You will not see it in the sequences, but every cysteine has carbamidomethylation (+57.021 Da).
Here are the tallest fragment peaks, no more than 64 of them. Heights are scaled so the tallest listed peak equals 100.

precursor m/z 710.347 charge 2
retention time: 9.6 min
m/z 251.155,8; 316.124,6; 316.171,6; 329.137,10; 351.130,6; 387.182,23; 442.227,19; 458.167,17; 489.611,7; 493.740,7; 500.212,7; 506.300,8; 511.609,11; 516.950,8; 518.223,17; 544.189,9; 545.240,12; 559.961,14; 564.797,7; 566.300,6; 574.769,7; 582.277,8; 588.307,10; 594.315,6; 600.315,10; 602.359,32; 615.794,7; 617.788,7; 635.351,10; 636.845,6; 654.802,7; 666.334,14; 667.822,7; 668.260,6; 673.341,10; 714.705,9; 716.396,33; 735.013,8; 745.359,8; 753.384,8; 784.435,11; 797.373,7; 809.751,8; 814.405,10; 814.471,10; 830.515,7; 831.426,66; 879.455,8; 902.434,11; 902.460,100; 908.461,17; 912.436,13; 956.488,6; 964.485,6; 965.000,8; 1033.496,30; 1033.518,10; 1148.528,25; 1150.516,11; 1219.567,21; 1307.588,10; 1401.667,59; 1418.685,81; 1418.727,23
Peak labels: 602.359: y5, 716.396: y6, 831.426: y7, 902.460: y8, 1033.496: y9, 1148.528: y10, 574.769: y10^2, 1219.567: y11, 387.182: b4, 518.223: b5, 814.405: y7-NH3, 500.212: b5-H2O, 316.124: int(NSN)
Putative peptide: LSADMADNSNLIR 99%
PTMs: none | Elemental formula: C57H98N18O22S | Monoisotopic mass: 1418.6824 Da | Cleavages seen: 7 of 12 | From protein: BBSome complex member BBS2 (Bbs2, Q9CWF6) | Measured neutral mass: 1418.679 Da | Order not shown by the fragments: L1-S2, S9-R13

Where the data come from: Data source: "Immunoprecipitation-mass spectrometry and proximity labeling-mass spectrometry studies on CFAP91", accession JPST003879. Source organism: Mus musculus. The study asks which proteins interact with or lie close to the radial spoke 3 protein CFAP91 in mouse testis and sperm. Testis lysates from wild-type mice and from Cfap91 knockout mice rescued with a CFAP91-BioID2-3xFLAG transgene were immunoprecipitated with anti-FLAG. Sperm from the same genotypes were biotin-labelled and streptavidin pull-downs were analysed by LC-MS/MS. Conditions of this sample: method: nanoLC-MS/MS, timsTOF Pro. Protease used: trypsin.